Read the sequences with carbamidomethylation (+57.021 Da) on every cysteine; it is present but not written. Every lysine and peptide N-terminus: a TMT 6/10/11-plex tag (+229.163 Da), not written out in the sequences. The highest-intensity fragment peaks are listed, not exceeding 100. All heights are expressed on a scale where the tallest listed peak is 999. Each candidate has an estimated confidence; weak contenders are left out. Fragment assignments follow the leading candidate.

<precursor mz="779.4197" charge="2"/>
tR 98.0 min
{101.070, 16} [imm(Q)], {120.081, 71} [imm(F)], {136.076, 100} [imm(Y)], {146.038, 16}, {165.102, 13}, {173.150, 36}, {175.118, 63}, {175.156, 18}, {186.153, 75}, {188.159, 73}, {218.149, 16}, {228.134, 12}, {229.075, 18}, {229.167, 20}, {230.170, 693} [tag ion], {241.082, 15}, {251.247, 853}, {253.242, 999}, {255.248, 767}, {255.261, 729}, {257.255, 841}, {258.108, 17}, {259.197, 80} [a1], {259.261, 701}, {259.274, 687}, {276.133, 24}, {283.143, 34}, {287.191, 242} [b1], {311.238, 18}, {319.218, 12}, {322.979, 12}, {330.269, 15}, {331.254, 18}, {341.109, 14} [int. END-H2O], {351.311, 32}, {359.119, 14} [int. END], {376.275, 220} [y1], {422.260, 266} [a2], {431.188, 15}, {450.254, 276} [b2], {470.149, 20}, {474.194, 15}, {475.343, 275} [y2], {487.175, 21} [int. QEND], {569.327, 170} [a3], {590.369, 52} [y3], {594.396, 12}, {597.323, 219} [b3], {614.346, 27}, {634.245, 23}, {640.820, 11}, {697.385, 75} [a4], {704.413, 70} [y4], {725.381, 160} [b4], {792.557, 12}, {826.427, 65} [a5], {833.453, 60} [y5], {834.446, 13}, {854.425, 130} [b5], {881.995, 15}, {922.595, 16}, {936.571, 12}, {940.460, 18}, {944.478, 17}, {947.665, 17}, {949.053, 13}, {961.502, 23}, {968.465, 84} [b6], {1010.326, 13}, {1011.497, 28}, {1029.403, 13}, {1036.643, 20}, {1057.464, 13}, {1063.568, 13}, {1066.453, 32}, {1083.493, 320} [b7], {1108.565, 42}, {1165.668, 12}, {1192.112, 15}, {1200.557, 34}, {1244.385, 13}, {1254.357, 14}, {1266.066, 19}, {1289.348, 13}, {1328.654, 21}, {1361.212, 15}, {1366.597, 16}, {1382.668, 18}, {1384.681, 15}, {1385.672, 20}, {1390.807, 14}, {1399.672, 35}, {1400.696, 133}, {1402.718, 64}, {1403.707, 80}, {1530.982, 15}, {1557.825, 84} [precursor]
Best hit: GYFQENDVK - firm, 99%
Modified residues: only the fixed ones
Calculated monoisotopic mass: 1556.8241 Da
Precursor mass error: +0.5 ppm
Cleavages seen: 8 of 8
Cleavage: one end was not made by the enzyme
Order not shown by the fragments: none

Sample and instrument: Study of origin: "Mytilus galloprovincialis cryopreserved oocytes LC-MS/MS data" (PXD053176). Sample origin: Mytilus galloprovincialis. Sample details: material: oocytes; multiplexed conditions: seawater control, DMSO 1.5 M, ethylene glycol 1.5 M, each cryoprotectant with flash freezing or monitored slow freezing; fraction: 3. The proteins underwent trypsin digestion. For these measurements the instrument was LTQ Orbitrap Elite.